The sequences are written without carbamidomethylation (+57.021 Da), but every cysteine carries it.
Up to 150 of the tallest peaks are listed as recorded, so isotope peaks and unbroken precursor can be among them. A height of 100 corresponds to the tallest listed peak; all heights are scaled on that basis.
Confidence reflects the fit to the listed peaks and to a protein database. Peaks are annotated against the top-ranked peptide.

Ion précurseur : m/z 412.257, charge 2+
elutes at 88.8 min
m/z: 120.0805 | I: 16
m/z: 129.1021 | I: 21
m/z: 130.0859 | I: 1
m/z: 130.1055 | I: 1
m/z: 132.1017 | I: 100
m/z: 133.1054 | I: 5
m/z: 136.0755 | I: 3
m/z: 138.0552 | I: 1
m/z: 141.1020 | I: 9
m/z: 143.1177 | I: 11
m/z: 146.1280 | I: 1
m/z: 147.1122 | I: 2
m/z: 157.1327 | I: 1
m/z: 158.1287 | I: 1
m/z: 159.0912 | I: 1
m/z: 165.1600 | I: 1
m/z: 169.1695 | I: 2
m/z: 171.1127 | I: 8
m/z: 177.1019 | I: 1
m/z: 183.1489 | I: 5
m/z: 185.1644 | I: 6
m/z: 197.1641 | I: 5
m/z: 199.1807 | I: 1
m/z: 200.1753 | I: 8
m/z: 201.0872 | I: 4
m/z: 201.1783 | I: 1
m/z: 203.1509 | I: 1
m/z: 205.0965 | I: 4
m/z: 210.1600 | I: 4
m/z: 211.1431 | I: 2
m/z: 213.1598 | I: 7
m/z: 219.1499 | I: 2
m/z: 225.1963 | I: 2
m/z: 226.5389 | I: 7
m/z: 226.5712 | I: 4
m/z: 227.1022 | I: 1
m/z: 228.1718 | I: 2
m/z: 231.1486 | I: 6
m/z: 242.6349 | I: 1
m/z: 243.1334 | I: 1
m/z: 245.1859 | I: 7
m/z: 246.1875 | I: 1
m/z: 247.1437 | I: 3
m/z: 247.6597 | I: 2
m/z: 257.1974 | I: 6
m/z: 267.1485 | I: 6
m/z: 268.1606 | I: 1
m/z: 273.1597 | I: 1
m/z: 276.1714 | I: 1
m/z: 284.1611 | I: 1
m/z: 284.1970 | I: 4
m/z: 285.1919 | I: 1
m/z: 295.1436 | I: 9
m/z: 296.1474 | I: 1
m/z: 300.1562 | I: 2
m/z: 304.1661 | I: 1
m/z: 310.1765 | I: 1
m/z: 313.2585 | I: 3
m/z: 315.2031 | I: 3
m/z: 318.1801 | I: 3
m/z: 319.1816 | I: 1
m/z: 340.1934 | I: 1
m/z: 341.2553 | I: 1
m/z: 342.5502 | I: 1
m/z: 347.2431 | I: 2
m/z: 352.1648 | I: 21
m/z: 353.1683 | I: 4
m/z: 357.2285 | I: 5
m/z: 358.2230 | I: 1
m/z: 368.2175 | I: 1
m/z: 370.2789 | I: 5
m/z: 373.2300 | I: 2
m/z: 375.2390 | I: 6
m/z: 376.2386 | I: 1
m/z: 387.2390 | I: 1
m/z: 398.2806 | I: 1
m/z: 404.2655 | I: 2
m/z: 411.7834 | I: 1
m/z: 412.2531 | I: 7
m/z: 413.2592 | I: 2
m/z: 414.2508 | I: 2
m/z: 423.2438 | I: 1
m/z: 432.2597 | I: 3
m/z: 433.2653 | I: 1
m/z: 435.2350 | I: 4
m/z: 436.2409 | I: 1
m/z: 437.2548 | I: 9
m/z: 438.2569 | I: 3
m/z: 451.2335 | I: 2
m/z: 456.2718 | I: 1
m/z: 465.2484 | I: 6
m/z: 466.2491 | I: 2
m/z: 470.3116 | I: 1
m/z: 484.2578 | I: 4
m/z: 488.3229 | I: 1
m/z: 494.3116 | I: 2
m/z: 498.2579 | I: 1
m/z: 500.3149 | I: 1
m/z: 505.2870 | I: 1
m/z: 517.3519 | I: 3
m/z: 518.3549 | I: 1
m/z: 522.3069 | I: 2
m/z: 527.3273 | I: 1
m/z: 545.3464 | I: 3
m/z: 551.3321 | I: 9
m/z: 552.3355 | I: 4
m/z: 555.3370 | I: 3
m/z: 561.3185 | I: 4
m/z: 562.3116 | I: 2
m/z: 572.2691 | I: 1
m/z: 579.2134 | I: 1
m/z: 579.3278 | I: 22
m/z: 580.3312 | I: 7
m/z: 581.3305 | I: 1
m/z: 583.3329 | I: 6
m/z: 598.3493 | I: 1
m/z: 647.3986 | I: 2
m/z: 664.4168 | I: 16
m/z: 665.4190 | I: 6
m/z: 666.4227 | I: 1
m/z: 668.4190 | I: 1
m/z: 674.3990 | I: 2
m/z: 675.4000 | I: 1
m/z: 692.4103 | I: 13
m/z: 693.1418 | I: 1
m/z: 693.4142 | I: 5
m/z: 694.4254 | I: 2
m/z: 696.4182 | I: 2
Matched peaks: immonium F at 120.0805, y1 at 132.1017, y1 isotope at 133.1054, internal GL-CO at 143.1177, internal GL at 171.1127, internal FG-CO at 177.1019, a2 at 200.1753, a2 isotope at 201.1783, internal FG at 205.0965, b2-H2O at 210.1600, b2-NH3 at 211.1431, internal VF-CO at 219.1499, b2 at 228.1718, y2 at 245.1859, y2 isotope at 246.1875, internal VF at 247.1437, internal FF-CO at 267.1485, y3-H2O at 284.1970, internal FF at 295.1436, internal FF isotope at 296.1474, internal FGL at 318.1801, internal FGL isotope at 319.1816, a3 at 347.2431, internal FFG at 352.1648, internal FFG isotope at 353.1683, b3-H2O at 357.2285, b3 at 375.2390, b3 isotope at 376.2386, internal VFFG at 451.2335, internal FFGL at 465.2484, internal FFGL isotope at 466.2491, a4 at 494.3116, b4 at 522.3069, a5 at 551.3321, a5 isotope at 552.3355, b5-H2O at 561.3185, b5 at 579.3278, b5 isotope at 580.3312, b5 2nd isotope at 581.3305, a6 at 664.4168, a6 isotope at 665.4190, a6 2nd isotope at 666.4227, b6-H2O at 674.3990, b6-H2O isotope at 675.4000, b6 at 692.4103, b6 isotope at 693.4142
What it could be:
  KVFFGLL - 0.95
Modified residues: none; Chemical formula: C43H66N8O8; Monoisotopic mass: 822.5004 Da; Explained intensity: 62%; Cleavages seen: 5 of 6; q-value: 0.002; Protein: Glycosidase (Ferpe_1926, H9UEN2); Neutral mass: 822.499 Da

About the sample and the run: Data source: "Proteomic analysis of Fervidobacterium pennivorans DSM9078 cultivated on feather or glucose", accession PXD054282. The sample under study is from Fervidobacterium pennivorans DSM 9078. Sample conditions: strain: DSM 9078; genome: CP003260. The peptides come from proteins digested with trypsin. Data were collected on Orbitrap Exploris 480.